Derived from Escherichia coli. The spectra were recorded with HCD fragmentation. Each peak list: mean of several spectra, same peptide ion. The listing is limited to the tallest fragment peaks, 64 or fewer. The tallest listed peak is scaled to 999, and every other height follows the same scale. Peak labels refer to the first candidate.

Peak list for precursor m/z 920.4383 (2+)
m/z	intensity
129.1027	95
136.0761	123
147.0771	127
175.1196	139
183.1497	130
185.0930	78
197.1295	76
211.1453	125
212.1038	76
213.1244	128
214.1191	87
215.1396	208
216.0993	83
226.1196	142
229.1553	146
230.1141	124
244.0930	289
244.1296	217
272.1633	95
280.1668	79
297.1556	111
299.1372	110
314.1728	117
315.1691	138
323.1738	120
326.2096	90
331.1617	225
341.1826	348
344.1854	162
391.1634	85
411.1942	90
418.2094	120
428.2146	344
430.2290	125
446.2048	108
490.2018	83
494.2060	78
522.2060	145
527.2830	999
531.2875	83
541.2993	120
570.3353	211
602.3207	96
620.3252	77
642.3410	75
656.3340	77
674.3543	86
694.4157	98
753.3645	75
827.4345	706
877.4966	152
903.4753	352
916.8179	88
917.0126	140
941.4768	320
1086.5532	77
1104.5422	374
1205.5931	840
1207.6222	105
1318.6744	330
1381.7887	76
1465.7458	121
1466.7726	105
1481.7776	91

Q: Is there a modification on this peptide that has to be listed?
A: No, none.

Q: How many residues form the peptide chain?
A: It has 16 residues.

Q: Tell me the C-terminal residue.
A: Arginine, R.

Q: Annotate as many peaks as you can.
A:
175.12,y(1)+ +R
418.21,y(3)+ +NE
531.29,y(4)+ +I
602.32,y(5)+ +A
827.43,y(7)+ +PQ
941.48,y(8)+ +N
1104.54,y(9)+ +Y
1205.59,y(10)+ +T
1318.67,y(11)+ +I
1465.75,y(12)+ +F
244.09,b(3)+ +GDA
522.21,b(5)+ +MF
216.10,a(3)+
494.21,a(5)+
297.16,internal PQA
411.19,internal NPQA
428.21,internal AINE
136.08,Y immonium
1466.77,y(12)+ iso1

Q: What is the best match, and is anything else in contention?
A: GDAMFITYNPQAINER - almost certain, 99%

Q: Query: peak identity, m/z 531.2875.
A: Peak m/z 531.2875 -> y(4)+: the last 4 residues (INER), charge 1+.

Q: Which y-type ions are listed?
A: y1, y3, y4, y5, y7, y8, y9, y10, y11 and y12.